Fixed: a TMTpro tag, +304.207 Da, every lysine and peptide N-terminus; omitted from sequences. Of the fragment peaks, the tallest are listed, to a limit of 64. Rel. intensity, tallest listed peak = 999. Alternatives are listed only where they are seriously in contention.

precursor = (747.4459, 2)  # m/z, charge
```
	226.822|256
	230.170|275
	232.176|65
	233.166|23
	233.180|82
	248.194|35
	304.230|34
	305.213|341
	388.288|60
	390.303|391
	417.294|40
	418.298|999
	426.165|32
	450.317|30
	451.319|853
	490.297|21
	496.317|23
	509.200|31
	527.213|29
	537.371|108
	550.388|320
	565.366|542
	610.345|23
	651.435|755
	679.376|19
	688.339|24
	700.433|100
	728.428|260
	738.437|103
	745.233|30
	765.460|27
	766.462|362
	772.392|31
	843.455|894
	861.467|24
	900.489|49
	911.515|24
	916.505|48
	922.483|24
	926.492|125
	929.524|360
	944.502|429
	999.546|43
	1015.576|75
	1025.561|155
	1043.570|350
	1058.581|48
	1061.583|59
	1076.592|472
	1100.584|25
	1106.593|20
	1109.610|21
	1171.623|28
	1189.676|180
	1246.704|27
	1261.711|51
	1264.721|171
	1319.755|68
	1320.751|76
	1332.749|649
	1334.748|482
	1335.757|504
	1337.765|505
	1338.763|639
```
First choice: LFYDTVK (prob. 99%)
Modifications: only the fixed ones; Molecular formula: C59[13C]14H114N10[15N]4O18; Theoretical neutral mass: 1492.8787 Da; Mass error: -0.9 ppm; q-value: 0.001; Protein's organism: Bdellovibrio bacteriovorus; Residues the ladder does not order: none
Identified fragments: 305.213 (tag ion), 390.303 (a1), 418.298 (b1), 426.165 (FYD internal), 451.319 (y1), 527.213 (FYDT internal), 537.371 (a2), 550.388 (y2), 565.366 (b2), 651.435 (y3), 700.433 (a3), 728.428 (b3), 738.437 (prec-H2O^2), 766.462 (y4), 843.455 (b4), 911.515 (y5-H2O), 916.505 (a5), 926.492 (b5-H2O), 929.524 (y5), 944.502 (b5), 1015.576 (a6), 1025.561 (b6-H2O), 1043.570 (b6), 1058.581 (y6-H2O), 1076.592 (y6)

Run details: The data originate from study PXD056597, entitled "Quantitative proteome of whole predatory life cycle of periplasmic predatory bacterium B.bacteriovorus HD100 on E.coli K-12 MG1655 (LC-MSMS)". Sample organism: Bdellovibrio bacteriovorus HD100. The digest was prepared with trypsin. The mass spectrometer used for acquisition was Orbitrap Fusion Lumos.